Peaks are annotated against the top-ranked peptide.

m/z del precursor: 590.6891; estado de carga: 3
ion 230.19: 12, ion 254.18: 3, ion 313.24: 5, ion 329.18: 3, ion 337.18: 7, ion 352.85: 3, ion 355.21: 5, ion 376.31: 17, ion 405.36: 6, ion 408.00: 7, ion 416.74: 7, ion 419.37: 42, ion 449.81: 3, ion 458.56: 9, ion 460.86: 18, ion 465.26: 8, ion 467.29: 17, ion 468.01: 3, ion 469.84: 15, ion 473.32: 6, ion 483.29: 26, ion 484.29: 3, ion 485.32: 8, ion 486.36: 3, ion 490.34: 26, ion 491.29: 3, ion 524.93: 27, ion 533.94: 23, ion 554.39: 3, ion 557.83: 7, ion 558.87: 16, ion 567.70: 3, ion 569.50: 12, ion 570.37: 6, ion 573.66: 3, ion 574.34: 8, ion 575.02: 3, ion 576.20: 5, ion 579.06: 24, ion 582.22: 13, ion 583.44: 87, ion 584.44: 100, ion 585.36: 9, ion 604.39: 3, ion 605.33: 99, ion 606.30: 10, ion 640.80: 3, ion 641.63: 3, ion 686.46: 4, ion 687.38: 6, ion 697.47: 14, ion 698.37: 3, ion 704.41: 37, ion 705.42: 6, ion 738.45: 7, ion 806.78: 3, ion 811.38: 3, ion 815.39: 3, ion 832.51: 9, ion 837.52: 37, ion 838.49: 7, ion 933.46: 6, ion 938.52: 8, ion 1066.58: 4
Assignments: 376.31 y1, 490.34 y2, 605.33 y3, 704.41 y4, 352.85 y4^2, 832.51 y5, 416.74 y5^2, 933.46 y6, 485.32 b3, 584.44 b4, 738.45 b6, 837.52 b7, 419.37 b7^2, 938.52 b8, 469.84 b8^2, 1066.58 b9, 533.94 b9^2, 583.44 b10^2, 473.32 y2-NH3, 686.46 y4-H2O, 687.38 y4-NH3, 460.86 b8-H2O^2, 524.93 b9-H2O^2, 574.34 b10-H2O^2, 467.29 y6^2 or b3-H2O, 486.36 b3+i, 491.29 y2+i, 585.36 b4+i, 606.30 y3+i, 705.42 y4+i, 838.49 b7+i
Best match: [TMT6plex]-AALVPGVTQVDNK[TMT6plex]
Probability: 99%
Runners-up: none
Mods: a TMT 6/10/11-plex tag on the N-terminus and a TMT 6/10/11-plex tag on K13
Mass error: +0.1 ppm
Intensity explained: 74%
Taxon: Homo sapiens
Observed mass: 1769.045 Da

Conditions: The sample comes from Homo sapiens. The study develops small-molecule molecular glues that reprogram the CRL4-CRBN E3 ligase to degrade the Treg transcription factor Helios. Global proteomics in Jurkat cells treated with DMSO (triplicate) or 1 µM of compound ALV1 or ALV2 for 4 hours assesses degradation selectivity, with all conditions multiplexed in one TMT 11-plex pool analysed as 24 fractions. Sample conditions: run type: fraction series; strain: Jurkat; material: cells; health: T-cell acute lymphoblastic leukemia cell line; time: 4 hours; tmt channels: vehicle (DMSO) x3, ALV1 1 µM, ALV2 1 µM; fraction: 2. Proteins were subjected to digestion with trypsin. The peptide ions were fragmented by CID; the mass spectrometer was Orbitrap Fusion Lumos. The fragment scans are low resolution (about ±0.5 m/z).